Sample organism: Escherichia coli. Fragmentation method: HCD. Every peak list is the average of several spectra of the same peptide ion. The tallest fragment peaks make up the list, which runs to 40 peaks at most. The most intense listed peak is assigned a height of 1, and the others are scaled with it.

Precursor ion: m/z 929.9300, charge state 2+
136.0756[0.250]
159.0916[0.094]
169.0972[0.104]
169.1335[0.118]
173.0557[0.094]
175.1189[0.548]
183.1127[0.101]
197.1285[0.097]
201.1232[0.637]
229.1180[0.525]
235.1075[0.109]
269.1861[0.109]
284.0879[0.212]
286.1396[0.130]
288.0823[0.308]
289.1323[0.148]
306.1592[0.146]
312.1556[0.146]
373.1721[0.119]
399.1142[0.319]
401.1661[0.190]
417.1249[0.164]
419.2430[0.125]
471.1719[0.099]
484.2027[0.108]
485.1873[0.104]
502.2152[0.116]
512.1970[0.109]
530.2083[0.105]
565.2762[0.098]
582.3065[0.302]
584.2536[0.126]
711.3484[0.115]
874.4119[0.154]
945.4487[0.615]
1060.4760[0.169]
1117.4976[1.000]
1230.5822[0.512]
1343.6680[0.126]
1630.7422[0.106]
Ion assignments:
* 136.0756 = imm(Y)
* 173.0557 = internal GD
* 175.1189 = y1
* 201.1232 = a2
* 229.1180 = b2
* 235.1075 = internal AY
* 286.1396 = b3
* 288.0823 = internal GDD
* 289.1323 = y2-NH3
* 306.1592 = y2
* 373.1721 = a4
* 401.1661 = b4
* 417.1249 = internal EGDD
* 419.2430 = y3
* 565.2762 = y4-NH3
* 582.3065 = y4
* 711.3484 = y5
* 874.4119 = y6
* 945.4487 = y7
* 1060.4760 = y8
* 1117.4976 = y9
* 1230.5822 = y10
* 1343.6680 = y11
* 1630.7422 = y14
Plausible peptides:
1) VEGDDLLGDAYEYLMR (confidence 99%)
PTMs: none
Elemental formula: C81H123N19O29S
Monoisotopic mass: 1857.8455 Da
Intensity explained: 76%
Stretches of unproven order: V1-E2